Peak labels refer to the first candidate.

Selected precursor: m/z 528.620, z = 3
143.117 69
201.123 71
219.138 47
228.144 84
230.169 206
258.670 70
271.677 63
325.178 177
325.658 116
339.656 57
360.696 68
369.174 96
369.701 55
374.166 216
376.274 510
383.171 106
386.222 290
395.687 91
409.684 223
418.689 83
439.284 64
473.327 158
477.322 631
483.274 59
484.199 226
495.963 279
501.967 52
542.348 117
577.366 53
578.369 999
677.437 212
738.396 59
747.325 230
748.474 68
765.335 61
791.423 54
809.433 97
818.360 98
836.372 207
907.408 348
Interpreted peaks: 376.274 (y(1) +K[TMT6plex]), 477.322 (y(2) +T), 578.369 (y(3) +T), 677.437 (y(4) +V), 748.474 (y(5) +A), 484.199 (b(2) +[TMT6plex]-SS[Phospho]), 765.335 (b(5) +PPS), 836.372 (b(6) +A), 907.408 (b(7) +A), 386.222 (b(2)-H3PO4), 483.274 (b(3)-H3PO4), 747.325 (b(5)-H2O), 738.396 (b(6)-H3PO4), 818.360 (b(6)-H2O), 809.433 (b(7)-H3PO4), 495.963 (precursor-H3PO4+++), 201.123 (VT internal), 230.169 (whole tag)
Top hit: [TMT6plex]-SS[Phospho]PPSAAVTTK[TMT6plex] 75%; or [TMT6plex]-S[Phospho]SPPSAAVTTK[TMT6plex] 25%
The doubt is over which residue is modified.
Protein: Serine/threonine-protein phosphatase 4 regulatory subunit 3 (smek1, Q5SP90)
Protein positions: 769-779
Observed mass: 1582.838 Da

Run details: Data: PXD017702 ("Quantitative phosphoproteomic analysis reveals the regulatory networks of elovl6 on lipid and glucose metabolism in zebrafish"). The sample under study is from Danio rerio. The study asks how loss of the fatty acid elongase elovl6 rewires lipid and glucose metabolism in zebrafish liver. Livers of wild-type and elovl6 knockout fish (three fish pooled per sample, three samples per genotype) were analysed by transcriptomics, TMT proteomics and TMT phosphoproteomics. These runs are high-pH fractions of one TMT-labelled, phosphopeptide-enriched pool holding both genotypes. The proteins had been digested by trypsin. Tandem mass spectra were obtained on Q Exactive Plus by means of HCD fragmentation.